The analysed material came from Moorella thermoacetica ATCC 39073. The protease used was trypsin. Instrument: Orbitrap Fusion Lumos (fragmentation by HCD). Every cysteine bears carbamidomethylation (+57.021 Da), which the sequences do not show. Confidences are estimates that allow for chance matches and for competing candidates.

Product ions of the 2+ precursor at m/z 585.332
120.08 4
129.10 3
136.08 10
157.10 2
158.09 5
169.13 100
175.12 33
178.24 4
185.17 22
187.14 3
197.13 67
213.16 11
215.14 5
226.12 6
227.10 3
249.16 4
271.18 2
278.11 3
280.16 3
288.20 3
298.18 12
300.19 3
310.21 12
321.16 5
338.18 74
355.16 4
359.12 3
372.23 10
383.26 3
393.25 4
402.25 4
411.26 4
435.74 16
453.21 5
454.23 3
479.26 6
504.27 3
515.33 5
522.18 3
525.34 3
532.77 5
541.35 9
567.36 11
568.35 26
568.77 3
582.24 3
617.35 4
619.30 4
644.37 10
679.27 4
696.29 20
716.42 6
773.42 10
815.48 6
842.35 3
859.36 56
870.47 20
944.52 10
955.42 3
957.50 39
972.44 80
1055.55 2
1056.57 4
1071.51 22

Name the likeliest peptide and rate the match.
IVSPEEIINR
Est. probability: 0.95

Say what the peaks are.
ion	m/z
y1-NH3	158.09
y1	175.12
a2	185.17
b2	213.16
b3	300.19
y3	402.25
y7++	435.74
y8++	479.26
y4	515.33
y5	644.37
y6	773.42
y7	870.47
y8	957.50
y9	1056.57

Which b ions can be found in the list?
b2 and b3.

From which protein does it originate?
Leucine--tRNA ligase (leuS, Q2RKZ1), residues 590 to 599; number of other genes with the same peptide: 1.

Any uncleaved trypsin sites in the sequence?
No site was missed.

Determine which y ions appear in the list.
y1, y3, y4, y5, y6, y7, y8 and y9.